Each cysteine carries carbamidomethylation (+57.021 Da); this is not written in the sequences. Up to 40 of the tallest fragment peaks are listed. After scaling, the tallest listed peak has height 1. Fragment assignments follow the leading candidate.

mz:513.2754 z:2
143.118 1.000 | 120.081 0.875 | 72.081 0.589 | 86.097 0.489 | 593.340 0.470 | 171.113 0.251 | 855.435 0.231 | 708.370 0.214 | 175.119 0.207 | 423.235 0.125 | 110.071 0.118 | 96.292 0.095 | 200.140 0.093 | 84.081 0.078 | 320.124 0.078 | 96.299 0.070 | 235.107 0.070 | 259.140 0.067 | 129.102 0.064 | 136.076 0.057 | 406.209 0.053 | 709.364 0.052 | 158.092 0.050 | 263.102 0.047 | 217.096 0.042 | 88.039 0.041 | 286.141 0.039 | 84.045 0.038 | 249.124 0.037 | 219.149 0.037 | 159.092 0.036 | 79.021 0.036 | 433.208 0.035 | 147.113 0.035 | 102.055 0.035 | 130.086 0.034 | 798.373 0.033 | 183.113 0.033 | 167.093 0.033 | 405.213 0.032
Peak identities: 143.118 a2, 120.081 imm(F), 72.081 imm(V), 86.097 imm(L/I), 593.340 y5, 171.113 b2, 855.435 y7, 708.370 y6, 175.119 y1, 423.235 y3, 320.124 internal FDG, 235.107 internal FD-28, 259.140 y2-17, 406.209 y3-17, 158.092 y1-17, 263.102 internal FD, 88.039 imm(D), 286.141 internal DGL, 249.124 internal FT, 433.208 b4, 405.213 a4
First choice: AVFDGLFTR, probability 99%
Mass error: +2.0 ppm
Share of listed intensity explained: 83%
Bonds covered: 5 of 8
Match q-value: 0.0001
Species: Escherichia coli
Residues the ladder does not order: A1-V2, G5-L6, F7-T8

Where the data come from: Material from Escherichia coli was analysed. Protease: trypsin. The spectra come from Q Exactive, and fragmentation was by HCD.